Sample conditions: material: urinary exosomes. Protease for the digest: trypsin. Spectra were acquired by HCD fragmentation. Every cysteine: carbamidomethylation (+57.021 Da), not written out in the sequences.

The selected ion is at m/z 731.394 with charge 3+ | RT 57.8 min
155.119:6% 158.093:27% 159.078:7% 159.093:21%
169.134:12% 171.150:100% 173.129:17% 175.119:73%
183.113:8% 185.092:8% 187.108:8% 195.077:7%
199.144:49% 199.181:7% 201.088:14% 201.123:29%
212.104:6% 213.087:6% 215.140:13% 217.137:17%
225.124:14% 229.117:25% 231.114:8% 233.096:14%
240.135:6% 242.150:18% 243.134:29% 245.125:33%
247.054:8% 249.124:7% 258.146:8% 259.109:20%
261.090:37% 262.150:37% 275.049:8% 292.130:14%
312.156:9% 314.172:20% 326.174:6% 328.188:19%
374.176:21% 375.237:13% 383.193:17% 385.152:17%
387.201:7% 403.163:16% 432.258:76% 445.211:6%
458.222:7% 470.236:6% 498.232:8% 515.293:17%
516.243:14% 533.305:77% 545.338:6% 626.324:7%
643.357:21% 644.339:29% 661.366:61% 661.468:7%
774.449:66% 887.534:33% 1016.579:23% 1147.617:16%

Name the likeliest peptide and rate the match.
- VVEFGSLEALMELLQTGLSR - confident, 99%

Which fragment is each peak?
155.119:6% [unknown] 158.093:27% [y1-NH3] 159.078:7% [internal-TG] 159.093:21% [unknown]
169.134:12% [unknown] 171.150:100% [a2] 173.129:17% [internal-SL-CO] 175.119:73% [y1]
183.113:8% [internal-SL-H2O] 185.092:8% [unknown] 187.108:8% [unknown] 195.077:7% [unknown]
199.144:49% [b2] 199.181:7% [unknown] 201.088:14% [internal-EA] 201.123:29% [internal-SL]
212.104:6% [unknown] 213.087:6% [unknown] 215.140:13% [internal-LE-CO] 217.137:17% [unknown]
225.124:14% [internal-LE-H2O] 229.117:25% [internal-VE] 231.114:8% [unknown] 233.096:14% [internal-ME-CO]
240.135:6% [internal-GSL-H2O] 242.150:18% [internal-LQ] 243.134:29% [internal-LE] 245.125:33% [y2-NH3]
247.054:8% [unknown] 249.124:7% [unknown] 258.146:8% [internal-GSL] 259.109:20% [unknown]
261.090:37% [internal-ME] 262.150:37% [y2] 275.049:8% [unknown] 292.130:14% [internal-FGS]
312.156:9% [unknown] 314.172:20% [internal-LEA] 326.174:6% [unknown] 328.188:19% [b3]
374.176:21% [internal-LME] 375.237:13% [y3] 383.193:17% [unknown] 385.152:17% [unknown]
387.201:7% [unknown] 403.163:16% [unknown] 432.258:76% [y4] 445.211:6% [internal-EALM]
458.222:7% [unknown] 470.236:6% [unknown] 498.232:8% [unknown] 515.293:17% [y5-H2O]
516.243:14% [unknown] 533.305:77% [y5] 545.338:6% [unknown] 626.324:7% [unknown]
643.357:21% [y6-H2O] 644.339:29% [y6-NH3] 661.366:61% [y6] 661.468:7% [unknown]
774.449:66% [y7] 887.534:33% [y8] 1016.579:23% [y9] 1147.617:16% [y10]

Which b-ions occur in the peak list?
b2 and b3.